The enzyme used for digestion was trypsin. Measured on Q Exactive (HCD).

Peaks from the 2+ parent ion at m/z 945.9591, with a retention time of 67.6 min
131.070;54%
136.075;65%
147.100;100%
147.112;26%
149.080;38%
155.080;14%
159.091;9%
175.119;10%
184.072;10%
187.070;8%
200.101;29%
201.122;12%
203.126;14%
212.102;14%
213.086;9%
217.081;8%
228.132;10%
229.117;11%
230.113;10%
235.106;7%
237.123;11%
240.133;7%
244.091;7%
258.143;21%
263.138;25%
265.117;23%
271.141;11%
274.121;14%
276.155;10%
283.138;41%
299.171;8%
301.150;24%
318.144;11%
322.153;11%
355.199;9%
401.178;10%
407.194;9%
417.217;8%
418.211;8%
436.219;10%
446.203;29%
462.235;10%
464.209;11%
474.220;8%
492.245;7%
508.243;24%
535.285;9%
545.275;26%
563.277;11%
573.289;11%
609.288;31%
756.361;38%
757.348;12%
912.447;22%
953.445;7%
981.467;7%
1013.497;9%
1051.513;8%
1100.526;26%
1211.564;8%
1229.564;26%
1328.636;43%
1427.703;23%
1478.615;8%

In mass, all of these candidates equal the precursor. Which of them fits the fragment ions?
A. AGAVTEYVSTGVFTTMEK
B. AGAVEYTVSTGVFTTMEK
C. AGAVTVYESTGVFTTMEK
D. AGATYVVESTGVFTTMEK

Option: D; peptide: AGATYVVESTGVFTTMEK. The number of matched b and y ions is 11 for A, 11 for B, 12 for C and 16 for D.

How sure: firm, 99%
Annotation:
immonium Y	136.075
y1+	147.112
b3+	200.101
int(VE-CO)	201.122
int(GAT-H2O)	212.102
int(ES)	217.081
int(VE)	229.117
int(GAT)	230.113
int(TY-CO)	237.123
y2-H2O+	258.143
int(YV)	263.138
int(TY)	265.117
y2+	276.155
b4-H2O+	283.138
b4+	301.150
y3+	407.194
a5+	436.219
b5-H2O+	446.203
b5+	464.209
y4+	508.243
a6+	535.285
b6-H2O+	545.275
b6+	563.277
y5+	609.288
y6+	756.361
y8+	912.447
y9+	1013.497
y10+	1100.526
y11-H2O+	1211.564
y11+	1229.564
y12+	1328.636
y13+	1427.703